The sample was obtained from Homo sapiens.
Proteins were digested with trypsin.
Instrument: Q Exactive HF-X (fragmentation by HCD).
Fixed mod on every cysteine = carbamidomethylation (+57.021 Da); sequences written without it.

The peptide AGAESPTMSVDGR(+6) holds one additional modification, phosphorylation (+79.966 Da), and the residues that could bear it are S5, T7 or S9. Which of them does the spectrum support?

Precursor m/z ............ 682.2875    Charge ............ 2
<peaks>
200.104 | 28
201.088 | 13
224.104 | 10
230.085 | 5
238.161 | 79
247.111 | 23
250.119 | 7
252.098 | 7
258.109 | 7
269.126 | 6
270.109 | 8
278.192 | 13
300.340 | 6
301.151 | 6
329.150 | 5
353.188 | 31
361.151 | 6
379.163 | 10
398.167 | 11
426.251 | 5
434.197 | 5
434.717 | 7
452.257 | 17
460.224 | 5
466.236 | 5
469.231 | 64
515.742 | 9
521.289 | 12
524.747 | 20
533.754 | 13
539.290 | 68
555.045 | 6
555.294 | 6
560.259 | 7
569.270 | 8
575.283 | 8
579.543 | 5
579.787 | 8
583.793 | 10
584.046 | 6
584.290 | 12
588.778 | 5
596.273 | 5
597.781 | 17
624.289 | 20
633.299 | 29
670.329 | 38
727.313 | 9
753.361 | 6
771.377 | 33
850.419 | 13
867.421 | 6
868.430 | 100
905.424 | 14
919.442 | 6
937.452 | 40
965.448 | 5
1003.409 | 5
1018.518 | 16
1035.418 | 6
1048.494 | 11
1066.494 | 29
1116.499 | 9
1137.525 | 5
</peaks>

The modification sits at S5, so the peptide is AGAES(ph)PTMSVDGR(+6). Ion evidence (y8++ at 434.717, y7 at 771.377 and y8 at 868.430) fits S5, not T7. y5 at 539.290, y6 at 670.329 and y8 at 868.430 will fit S5 but will not fit S9.

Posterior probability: 99%
Peak annotations:
238.161 y2
353.188 y3
452.257 y4
539.290 y5
670.329 y6
771.377 y7
868.430 y8
434.717 y8++
200.104 b3
329.150 b4
753.361 y7-H2O
850.419 y8-H2O
937.452 y9-H3PO4
469.231 y9-H3PO4++
1066.494 y10-H3PO4
533.754 y10-H3PO4++
1137.525 y11-H3PO4
569.270 y11-H3PO4++
597.781 y12-H3PO4++
398.167 b5-H3PO4
596.273 b7-H3PO4
727.313 b8-H3PO4
301.151 a4
633.299 prec-H3PO4++
201.088 internal AE
258.109 internal GAE